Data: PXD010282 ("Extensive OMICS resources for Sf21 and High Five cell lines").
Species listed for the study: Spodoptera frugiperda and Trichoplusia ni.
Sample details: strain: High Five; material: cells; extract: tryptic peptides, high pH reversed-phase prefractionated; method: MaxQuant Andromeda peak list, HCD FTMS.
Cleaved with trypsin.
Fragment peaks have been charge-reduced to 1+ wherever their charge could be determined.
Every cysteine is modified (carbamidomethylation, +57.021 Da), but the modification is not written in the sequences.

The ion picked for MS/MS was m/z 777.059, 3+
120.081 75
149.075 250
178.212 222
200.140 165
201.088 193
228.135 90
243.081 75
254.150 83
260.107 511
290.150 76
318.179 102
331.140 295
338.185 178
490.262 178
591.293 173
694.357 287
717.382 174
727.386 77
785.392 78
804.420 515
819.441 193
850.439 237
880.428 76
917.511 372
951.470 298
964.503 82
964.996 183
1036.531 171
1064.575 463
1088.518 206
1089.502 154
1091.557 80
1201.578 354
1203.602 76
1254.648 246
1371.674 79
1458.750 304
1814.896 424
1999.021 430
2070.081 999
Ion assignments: 120.081 = imm F; 243.081 = b2-NH3; 260.107 = b2; 331.140 = b3; 694.357 = y5; 785.392 = y14-NH3^2+; 850.439 = y15^2+; 880.428 = y7; 951.470 = y8; 964.503 = y17^2+; 964.996 = y17^2+ M+1; 1088.518 = y9; 1201.578 = y10; 1371.674 = y12; 1458.750 = y13; 1814.896 = y16; 1999.021 = y18; 2070.081 = y19
Peptide: MQAALDLQSGILHAADERDFK
Conf.: 99%
Modified residues: none; Formula: C100H161N29O33S; Backbone bonds with an ion: 12 of 20; Observed mass: 2328.155 Da; Order not shown by the fragments: M1-Q2, L7-Q8, G10-I11, A15-D16, E17-K21